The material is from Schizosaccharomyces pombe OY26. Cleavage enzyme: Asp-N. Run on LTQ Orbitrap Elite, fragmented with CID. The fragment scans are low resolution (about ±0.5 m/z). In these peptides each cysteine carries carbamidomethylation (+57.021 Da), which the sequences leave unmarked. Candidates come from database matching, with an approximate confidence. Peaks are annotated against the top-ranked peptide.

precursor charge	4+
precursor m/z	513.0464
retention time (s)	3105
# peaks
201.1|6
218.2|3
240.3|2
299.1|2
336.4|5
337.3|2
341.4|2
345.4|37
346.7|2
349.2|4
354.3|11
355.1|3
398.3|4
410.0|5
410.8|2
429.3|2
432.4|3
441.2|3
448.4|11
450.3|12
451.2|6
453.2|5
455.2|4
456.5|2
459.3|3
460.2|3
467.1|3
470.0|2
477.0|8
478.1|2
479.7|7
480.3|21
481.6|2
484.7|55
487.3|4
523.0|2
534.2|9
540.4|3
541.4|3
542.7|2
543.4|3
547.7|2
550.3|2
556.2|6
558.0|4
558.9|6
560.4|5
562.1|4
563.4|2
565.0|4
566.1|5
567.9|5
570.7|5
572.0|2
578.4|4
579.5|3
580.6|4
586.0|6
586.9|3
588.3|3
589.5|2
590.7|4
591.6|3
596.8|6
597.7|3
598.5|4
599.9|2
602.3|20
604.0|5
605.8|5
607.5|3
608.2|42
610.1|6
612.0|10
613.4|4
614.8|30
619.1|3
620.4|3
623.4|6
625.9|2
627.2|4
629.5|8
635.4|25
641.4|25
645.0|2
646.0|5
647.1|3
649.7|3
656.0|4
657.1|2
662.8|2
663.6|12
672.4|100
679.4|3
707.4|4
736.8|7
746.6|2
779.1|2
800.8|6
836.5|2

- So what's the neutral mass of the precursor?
  Neutral mass = 4 × (m/z − 1.00728) = 2048.156 Da.

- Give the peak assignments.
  [(218.2, "y2 +AK"), (349.2, "y3 +M"), (450.3, "y4 +T"), (578.4, "y5 +K"), (707.4, "y6 +E"), (354.3, "y6^2"), (614.8, "b10^2"), (672.4, "b11^2 +D"), (448.4, "b11^3"), (534.2, "b13^3 +EK"), (635.4, "b16^3 +TMA")]

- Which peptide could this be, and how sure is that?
  DIKRLIGRKFDEKTMAK - 99%